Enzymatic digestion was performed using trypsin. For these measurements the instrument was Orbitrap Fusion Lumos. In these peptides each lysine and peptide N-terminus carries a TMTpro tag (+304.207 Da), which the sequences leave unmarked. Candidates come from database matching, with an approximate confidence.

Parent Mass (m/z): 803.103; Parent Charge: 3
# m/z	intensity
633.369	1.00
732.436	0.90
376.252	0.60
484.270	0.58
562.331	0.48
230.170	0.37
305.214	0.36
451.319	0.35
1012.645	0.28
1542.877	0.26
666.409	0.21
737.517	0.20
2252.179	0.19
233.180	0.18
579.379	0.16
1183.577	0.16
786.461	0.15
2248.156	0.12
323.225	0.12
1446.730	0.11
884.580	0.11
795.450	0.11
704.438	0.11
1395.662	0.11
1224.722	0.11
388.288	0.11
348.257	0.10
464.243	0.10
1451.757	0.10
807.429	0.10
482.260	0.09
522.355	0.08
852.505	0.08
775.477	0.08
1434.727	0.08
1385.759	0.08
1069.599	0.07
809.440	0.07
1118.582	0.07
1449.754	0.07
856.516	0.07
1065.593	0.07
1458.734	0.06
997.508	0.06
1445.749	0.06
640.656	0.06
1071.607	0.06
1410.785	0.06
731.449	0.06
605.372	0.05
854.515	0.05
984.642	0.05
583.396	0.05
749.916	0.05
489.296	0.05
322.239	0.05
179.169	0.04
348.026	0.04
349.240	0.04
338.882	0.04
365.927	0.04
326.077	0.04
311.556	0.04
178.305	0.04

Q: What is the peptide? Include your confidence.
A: KFQPDGESDESGAK
How sure: almost certain

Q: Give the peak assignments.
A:
305.214 intact tag
451.319 y1
522.355 y2
579.379 y3
666.409 y4
737.517 b1
795.450 y5
884.580 b2
984.642 a3
997.508 y7
1012.645 b3
1183.577 y9
1224.722 b5
1395.662 y11
1410.785 b7

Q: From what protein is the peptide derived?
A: Pumilio homolog 3 (Pum3, Q8BKS9), residues 92 to 105.

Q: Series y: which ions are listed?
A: y1, y2, y3, y4, y5, y7, y9 and y11.

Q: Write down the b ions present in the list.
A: b1, b2, b3, b5 and b7.